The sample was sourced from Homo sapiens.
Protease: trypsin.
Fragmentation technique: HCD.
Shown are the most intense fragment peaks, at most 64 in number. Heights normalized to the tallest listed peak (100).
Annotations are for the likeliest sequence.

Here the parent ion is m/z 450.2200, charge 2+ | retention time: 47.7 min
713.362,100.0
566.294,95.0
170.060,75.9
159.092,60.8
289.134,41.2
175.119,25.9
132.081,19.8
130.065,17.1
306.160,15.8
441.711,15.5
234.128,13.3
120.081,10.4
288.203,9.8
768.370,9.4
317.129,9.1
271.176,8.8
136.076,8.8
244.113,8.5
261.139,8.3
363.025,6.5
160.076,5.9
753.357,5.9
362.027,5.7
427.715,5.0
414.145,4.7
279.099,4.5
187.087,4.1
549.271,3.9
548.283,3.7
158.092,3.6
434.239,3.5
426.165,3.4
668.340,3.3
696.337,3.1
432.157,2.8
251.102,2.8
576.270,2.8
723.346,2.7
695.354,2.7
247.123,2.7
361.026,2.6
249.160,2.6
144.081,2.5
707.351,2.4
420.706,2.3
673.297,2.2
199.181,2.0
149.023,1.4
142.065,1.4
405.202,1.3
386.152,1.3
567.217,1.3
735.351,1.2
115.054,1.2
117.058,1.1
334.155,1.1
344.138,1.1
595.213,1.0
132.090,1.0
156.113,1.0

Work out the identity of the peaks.
120.081 [Imm-F], 136.076 [Imm-Y], 158.092 [y1-NH3+], 159.092 [Imm-W], 175.119 [y1+], 251.102 [int. DY-CO], 271.176 [y2-NH3+], 279.099 [int. DY], 288.203 [y2+], 306.160 [a2+], 334.155 [b2+], 426.165 [int. FDY], 434.239 [y3-NH3+], 441.711 [parent-NH3++], 548.283 [y4-H2O+], 549.271 [y4-NH3+], 566.294 [y4+], 695.354 [y5-H2O+], 696.337 [y5-NH3+], 713.362 [y5+]

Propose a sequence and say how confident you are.
WFDYLR
Assignment confidence: 0.90
Lower-ranked matches: none

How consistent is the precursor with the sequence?
The m/z calculates to 450.2241, so the error is -9.2 ppm.

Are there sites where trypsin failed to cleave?
Count: 0.

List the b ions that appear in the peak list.
b2.